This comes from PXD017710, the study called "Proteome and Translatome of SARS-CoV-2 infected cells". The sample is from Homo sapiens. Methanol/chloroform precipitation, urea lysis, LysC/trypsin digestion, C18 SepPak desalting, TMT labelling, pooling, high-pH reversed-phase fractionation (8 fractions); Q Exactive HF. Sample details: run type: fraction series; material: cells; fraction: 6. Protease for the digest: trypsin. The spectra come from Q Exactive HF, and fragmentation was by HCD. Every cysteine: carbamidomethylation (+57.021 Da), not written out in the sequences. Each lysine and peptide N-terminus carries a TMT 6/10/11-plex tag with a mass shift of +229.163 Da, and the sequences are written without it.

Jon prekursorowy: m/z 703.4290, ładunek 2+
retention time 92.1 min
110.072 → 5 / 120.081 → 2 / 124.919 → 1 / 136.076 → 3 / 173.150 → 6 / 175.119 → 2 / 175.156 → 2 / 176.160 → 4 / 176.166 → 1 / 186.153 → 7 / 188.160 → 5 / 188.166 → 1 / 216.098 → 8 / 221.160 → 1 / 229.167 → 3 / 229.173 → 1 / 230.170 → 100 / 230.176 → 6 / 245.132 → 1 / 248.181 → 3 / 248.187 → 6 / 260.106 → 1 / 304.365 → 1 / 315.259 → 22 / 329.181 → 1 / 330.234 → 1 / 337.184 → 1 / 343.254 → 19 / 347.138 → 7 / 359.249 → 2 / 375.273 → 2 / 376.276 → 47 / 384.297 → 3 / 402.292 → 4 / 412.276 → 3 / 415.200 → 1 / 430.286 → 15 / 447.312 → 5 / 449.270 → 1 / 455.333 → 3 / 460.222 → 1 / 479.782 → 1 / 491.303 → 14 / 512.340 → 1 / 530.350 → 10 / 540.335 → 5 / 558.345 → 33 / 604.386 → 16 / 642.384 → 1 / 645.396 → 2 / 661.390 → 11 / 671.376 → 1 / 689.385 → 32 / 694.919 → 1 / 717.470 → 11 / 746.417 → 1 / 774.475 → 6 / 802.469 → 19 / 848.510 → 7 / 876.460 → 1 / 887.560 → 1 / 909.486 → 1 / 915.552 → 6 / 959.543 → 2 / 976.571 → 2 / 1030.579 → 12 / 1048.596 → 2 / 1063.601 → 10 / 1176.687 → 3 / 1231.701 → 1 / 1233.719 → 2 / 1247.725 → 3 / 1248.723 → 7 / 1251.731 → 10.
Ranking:
1. LSQMILDK	high, 99%
Modifications: only the fixed ones
Calculated mass: 1404.8416 Da
Mass error: +1.3 ppm
Bond coverage: 7 of 7
Protein: 26S proteasome non-ATPase regulatory subunit 11 (PSMD11, O00231)
Protein positions: 365-372
Observed mass: 1404.843 Da
Stretches of unproven order: none
Fragment ions:
216.098 internal-SQ
230.170 intact tag
245.132 internal-MI
260.106 internal-QM
315.259 a1
343.254 b1
347.138 internal-SQM
359.249 y1-17
376.276 y1
402.292 a2
412.276 b2-18
430.286 b2
460.222 internal-SQMI
479.782 y6-18^2+
491.303 y2
530.350 a3
540.335 b3-18
558.345 b3
604.386 y3
661.390 a4
671.376 b4-18
689.385 b4
694.919 precursor-17^2+
717.470 y4
774.475 a5
802.469 b5
848.510 y5
887.560 a6
915.552 b6
959.543 y6-17
976.571 y6
1030.579 b7
1063.601 y7